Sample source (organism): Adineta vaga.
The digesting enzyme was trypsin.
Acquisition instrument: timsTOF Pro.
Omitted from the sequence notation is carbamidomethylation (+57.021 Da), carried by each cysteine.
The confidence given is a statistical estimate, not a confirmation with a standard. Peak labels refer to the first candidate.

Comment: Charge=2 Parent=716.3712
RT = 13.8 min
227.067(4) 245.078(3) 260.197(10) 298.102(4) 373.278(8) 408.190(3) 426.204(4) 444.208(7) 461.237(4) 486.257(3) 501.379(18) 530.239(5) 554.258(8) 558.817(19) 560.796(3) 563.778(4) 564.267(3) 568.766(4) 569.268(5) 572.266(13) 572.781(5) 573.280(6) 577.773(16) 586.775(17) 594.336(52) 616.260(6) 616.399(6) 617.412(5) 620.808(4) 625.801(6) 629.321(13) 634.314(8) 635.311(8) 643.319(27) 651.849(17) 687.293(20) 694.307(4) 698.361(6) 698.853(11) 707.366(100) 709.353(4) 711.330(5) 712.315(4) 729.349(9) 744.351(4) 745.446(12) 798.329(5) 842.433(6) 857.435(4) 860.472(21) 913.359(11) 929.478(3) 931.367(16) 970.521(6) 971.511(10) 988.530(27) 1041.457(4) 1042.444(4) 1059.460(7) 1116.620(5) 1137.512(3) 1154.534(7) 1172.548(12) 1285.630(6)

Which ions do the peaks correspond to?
{"y2 +IK": 260.197, "y3 +L": 373.278, "y4 +K": 501.379, "y5 +D": 616.399, "y6 +E": 745.446, "y7 +D": 860.472, "y8 +Q": 988.530, "y9 +K": 1116.620, "y9^2": 558.817, "y10^2 +A": 594.336, "y11^2 +D": 651.849, "b2 +ED": 245.078, "b4 +AK": 444.208, "b5 +Q": 572.266, "b6 +D": 687.293, "b8 +ED": 931.367, "b9 +K": 1059.460, "b9^2": 530.239, "b10 +L": 1172.548, "b10^2": 586.775, "b11 +I": 1285.630, "b11^2": 643.319, "y8-18": 970.521, "y8-17": 971.511, "y8-17^2": 486.257, "b2-18": 227.067, "b3-18": 298.102, "b4-18": 426.204, "b5-18": 554.258, "b7-18": 798.329, "b8-18": 913.359, "b9-18": 1041.457, "b9-17": 1042.444, "b10-18": 1154.534, "b10-18^2": 577.773, "b11-18^2": 634.314, "parent-18^2": 707.366}

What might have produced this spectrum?
EDAKQDEDKLIK [99%]

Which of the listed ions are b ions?
b2, b4, b5, b6, b8, b9, b10 and b11.